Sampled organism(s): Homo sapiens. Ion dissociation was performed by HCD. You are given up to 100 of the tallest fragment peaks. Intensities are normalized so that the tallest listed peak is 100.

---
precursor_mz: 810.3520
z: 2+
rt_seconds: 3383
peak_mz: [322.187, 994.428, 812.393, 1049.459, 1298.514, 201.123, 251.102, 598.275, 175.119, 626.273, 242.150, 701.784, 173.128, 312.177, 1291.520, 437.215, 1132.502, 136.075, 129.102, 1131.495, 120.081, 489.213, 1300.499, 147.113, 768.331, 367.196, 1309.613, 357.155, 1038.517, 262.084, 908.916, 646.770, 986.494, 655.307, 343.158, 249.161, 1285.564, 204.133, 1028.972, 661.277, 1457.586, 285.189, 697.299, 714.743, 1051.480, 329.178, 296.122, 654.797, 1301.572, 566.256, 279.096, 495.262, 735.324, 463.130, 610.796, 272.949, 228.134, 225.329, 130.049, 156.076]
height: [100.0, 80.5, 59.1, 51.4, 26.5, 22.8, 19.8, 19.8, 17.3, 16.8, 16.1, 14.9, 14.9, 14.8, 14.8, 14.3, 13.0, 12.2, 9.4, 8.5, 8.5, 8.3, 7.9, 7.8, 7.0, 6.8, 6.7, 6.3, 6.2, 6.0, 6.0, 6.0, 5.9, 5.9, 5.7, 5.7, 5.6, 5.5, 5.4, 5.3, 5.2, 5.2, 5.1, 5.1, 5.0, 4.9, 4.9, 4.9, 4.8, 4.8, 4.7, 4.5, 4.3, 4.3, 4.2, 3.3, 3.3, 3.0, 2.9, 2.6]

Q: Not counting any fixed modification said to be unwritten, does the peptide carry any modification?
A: Affirmative: carbamidomethylation on C4.

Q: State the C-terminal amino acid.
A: R = arginine.

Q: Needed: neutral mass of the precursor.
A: 1618.689 Da, obtained as 2 × (m/z − 1.00728).

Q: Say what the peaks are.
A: y1 = 175.119, y2 = 322.187, y3 = 437.215, y4 = 566.256, y5 = 697.299, y6 = 768.331, y8 = 994.428, y9 = 1131.495, y10 = 1291.520, b2 = 201.123, b4 = 489.213, b5 = 626.273, b11 = 1298.514, y11-17(2+) = 701.784, a2 = 173.128, a5 = 598.275, int LQ = 242.150, immonium F = 120.081

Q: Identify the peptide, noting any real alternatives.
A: SLQC(cam)HPEAMEDFR
Confidence: secure, 99%
Alternative assignments: n/a

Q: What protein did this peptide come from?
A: KAT8 regulatory NSL complex subunit 3 (KANSL3, Q9P2N6), residues 408 to 420.